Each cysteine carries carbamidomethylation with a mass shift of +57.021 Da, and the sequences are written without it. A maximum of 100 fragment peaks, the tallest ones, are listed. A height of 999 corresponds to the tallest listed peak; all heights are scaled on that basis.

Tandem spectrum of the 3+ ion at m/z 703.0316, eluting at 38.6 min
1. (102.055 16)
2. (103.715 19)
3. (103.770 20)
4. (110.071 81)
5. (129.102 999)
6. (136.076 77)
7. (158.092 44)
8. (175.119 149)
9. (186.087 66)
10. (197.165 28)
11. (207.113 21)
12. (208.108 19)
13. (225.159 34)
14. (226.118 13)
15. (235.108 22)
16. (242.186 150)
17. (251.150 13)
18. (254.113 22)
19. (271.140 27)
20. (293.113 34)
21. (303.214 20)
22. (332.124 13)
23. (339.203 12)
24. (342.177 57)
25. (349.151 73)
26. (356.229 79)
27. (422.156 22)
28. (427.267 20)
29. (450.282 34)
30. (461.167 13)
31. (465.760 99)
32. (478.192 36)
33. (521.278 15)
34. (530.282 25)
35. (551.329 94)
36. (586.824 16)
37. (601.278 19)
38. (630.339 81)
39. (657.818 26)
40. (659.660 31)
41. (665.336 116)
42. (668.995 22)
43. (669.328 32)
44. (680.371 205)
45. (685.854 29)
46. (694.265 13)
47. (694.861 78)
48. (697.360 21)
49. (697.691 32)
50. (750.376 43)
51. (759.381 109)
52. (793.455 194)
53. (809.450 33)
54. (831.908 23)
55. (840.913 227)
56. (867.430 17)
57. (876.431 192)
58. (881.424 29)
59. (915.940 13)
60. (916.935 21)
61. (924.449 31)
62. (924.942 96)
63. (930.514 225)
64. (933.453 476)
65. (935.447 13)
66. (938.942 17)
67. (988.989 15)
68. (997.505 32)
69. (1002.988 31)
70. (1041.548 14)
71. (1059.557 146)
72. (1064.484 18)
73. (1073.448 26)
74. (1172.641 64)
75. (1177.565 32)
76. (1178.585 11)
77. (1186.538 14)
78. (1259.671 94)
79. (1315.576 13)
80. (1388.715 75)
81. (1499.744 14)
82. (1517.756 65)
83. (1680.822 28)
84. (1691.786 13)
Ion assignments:
* 175.12 = y1
* 303.21 = y2
* 450.28 = y3
* 551.33 = y4
* 680.37 = y5
* 793.46 = y6
* 930.51 = y7
* 465.76 = y7++
* 1059.56 = y8
* 530.28 = y8++
* 1172.64 = y9
* 586.82 = y9++
* 1259.67 = y10
* 630.34 = y10++
* 1388.72 = y11
* 694.86 = y11++
* 1517.76 = y12
* 759.38 = y12++
* 1680.82 = y13
* 840.91 = y13++
* 876.43 = y14++
* 933.45 = y15++
* 997.51 = y16++
* 665.34 = y16+++
* 242.19 = b2
* 356.23 = b3
* 427.27 = b4
* 935.45 = b8
* 1177.57 = b10
* 657.82 = b11++
* 158.09 = y1-NH3
* 1041.55 = y8-H2O
* 521.28 = y8-H2O++
* 685.85 = y11-H2O++
* 1499.74 = y12-H2O
* 750.38 = y12-H2O++
* 831.91 = y13-H2O++
* 867.43 = y14-H2O++
* 924.45 = y15-H2O++
* 924.94 = y15-NH3++
* 988.99 = y16-NH3++
* 225.16 = b2-NH3
* 339.20 = b3-NH3
* 697.36 = p-NH3+++
* 186.09 = NA internal
* 207.11 = AY-CO internal
* 235.11 = AY internal
* 251.15 = HL internal
* 293.11 = YE internal
* 349.15 = NAY internal
* 422.16 = YEE internal
* 478.19 = NAYE internal
* 102.06 = Imm-E
* 110.07 = Imm-H
* 136.08 = Imm-Y
* 697.69 = p-NH3+++ isotope
What it could be:
* LKNAYEESLEHLETFKR (prob. 0.99)

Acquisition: The sample derives from Homo sapiens. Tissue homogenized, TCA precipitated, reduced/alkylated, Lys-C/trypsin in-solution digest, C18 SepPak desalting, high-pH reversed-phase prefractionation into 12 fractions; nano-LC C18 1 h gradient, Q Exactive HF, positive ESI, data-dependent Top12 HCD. Conditions of this sample: material: right atrium biopsy; clinical group: mitral valve regurgitation; fraction: 8. The proteins were cleaved with trypsin. The data were collected using HCD fragmentation.